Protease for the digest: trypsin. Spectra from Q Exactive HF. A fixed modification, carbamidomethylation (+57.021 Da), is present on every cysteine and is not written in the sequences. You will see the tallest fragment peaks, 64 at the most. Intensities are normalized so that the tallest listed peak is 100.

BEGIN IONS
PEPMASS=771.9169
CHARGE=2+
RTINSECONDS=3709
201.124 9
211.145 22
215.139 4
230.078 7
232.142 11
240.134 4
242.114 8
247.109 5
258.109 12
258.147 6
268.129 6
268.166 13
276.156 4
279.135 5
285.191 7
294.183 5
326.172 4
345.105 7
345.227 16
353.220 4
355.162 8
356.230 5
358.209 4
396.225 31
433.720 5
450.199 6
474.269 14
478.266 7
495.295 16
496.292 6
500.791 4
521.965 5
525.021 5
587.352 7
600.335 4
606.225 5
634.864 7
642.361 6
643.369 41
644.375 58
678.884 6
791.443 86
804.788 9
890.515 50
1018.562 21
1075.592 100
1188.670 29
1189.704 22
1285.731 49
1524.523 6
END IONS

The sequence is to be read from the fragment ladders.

The neutral mass of the precursor (m/z 771.9169, 2+) is 1541.819 Da.

y ions in order from the C-terminus, measured from water plus a proton (19.018):
y2 232.142: +213.124 = possibly G + R, or N + V (order not shown)
y3 345.227: +113.085 = L/I
y4 474.269: +129.042 = E
y5 587.352: +113.083 = L/I
y6 644.375: +57.023 = G
y7 791.443: +147.068 = F
y8 890.515: +99.072 = V
y9 1018.562: +128.047 = Q
y10 1075.592: +57.030 = G
y11 1188.670: +113.078 = L/I
y12 1285.731: +97.061 = P
Between the last y ion and the whole peptide (MH+): 257.10 = possibly C(+57.02) + P, or E + Q (order not shown)

b series | from N-terminus | start H+ (1.007):
b 258.109: +257.102 = possibly A + W, or C(+57.02) + P, or E + Q (order not shown)
b 355.162: +97.053 = P

Together the steps give [gap 257.102]PLGQVFGLEL[gap 213.124], with each open stretch written as its mass. Read L as L or I.

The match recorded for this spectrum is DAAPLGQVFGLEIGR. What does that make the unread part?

257.102 Da is DAA, whose residues add up to 257.101.
213.124 Da is GR, whose residues add up to 213.123.
Whole peptide: calculated 1541.820 Da, measured 1541.819.

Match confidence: almost certain
Annotated peaks: 232.142 [y2] | 345.227 [y3] | 474.269 [y4] | 587.352 [y5] | 644.375 [y6] | 791.443 [y7] | 396.225 [y7++] | 890.515 [y8] | 1018.562 [y9] | 1075.592 [y10] | 1188.670 [y11] | 1285.731 [y12] | 643.369 [y12++] | 678.884 [y13++] | 258.109 [b3] | 355.162 [b4] | 211.145 [int. PL] | 240.134 [int. AAP] | 268.166 [int. PLG] | 353.220 [int. AAPL] | 495.295 [int. PLGQV] | 642.361 [int. PLGQVF]